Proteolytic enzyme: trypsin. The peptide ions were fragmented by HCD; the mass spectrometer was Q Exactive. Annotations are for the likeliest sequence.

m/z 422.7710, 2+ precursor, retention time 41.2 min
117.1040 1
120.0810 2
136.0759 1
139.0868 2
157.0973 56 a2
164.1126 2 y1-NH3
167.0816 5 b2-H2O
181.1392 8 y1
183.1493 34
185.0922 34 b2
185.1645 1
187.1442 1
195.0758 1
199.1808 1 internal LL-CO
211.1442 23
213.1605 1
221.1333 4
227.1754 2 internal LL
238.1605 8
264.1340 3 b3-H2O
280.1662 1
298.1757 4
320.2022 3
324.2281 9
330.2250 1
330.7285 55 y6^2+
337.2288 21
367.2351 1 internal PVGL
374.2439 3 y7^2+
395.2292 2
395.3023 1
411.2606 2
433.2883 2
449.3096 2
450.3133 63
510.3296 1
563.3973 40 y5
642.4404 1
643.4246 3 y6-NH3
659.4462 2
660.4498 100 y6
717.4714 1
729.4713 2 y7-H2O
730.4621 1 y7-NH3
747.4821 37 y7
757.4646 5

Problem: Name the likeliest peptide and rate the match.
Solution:
1. PSPVGLLR[Label:13C(6)], 99%

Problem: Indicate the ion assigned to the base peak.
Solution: m/z 660.4498, ion y6, the last 6 residues (PVGLLR), charge 1+.

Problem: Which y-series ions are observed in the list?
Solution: y1, y5, y6 and y7.